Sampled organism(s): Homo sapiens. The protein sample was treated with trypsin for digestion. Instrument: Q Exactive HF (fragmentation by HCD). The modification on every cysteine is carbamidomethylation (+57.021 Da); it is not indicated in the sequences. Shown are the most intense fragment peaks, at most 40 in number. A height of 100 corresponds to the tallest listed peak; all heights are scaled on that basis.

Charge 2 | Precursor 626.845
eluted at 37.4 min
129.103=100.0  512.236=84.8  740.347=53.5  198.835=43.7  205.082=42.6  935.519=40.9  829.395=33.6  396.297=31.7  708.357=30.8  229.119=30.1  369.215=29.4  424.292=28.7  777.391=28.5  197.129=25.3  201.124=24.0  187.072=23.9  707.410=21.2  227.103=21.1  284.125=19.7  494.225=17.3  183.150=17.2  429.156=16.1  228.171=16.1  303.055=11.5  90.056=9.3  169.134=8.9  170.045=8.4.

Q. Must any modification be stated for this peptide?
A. No modification to report.

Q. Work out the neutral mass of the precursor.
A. M = (m/z − 1.00728) × 2 = 1251.675 Da.

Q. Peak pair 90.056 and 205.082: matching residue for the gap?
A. Gap of 115.026 observed, consistent with residue mass 115.027 for aspartate (D).

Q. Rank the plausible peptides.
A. KVPVPEGLDLDA
Confidence: 99%

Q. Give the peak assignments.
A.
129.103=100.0 [?]  512.236=84.8 [int(PEGLD)]  740.347=53.5 [?]  198.835=43.7 [?]  205.082=42.6 [y2]  935.519=40.9 [b9]  829.395=33.6 [y8]  396.297=31.7 [a4]  708.357=30.8 [?]  229.119=30.1 [?]  369.215=29.4 [?]  424.292=28.7 [b4]  777.391=28.5 [?]  197.129=25.3 [?]  201.124=24.0 [?]  187.072=23.9 [y2-H2O]  707.410=21.2 [b7]  227.103=21.1 [?]  284.125=19.7 [int(PEG)]  494.225=17.3 [?]  183.150=17.2 [?]  429.156=16.1 [?]  228.171=16.1 [b2]  303.055=11.5 [?]  90.056=9.3 [y1]  169.134=8.9 [?]  170.045=8.4 [?].